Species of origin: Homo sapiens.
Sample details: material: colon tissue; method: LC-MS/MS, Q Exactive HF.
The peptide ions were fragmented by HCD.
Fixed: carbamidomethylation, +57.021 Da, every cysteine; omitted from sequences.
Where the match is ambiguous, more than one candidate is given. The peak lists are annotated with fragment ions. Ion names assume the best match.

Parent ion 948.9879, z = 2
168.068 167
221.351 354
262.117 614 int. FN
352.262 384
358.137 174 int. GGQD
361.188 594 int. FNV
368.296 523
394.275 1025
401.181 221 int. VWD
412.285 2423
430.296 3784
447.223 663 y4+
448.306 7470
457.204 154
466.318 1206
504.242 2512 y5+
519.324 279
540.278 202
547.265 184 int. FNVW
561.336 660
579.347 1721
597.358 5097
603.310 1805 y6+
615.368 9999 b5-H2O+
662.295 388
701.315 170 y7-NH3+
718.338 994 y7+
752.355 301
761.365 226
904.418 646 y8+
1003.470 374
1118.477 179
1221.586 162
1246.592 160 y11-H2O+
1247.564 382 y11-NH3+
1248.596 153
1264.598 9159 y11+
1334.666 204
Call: YKNVKFNVWDVGGQDK 0.90
Chemical formula: C87H129N23O25; Calculated monoisotopic mass: 1895.9530 Da; Precursor error: +4.3 ppm; Bonds covered: 6 of 15; Source protein: ADP-ribosylation factor 6 (ARF6, P62330); Residues: 54-69; Neutral mass: 1895.961 Da; Residues the ladder does not order: Y1-K5, F6-V8, G13-K16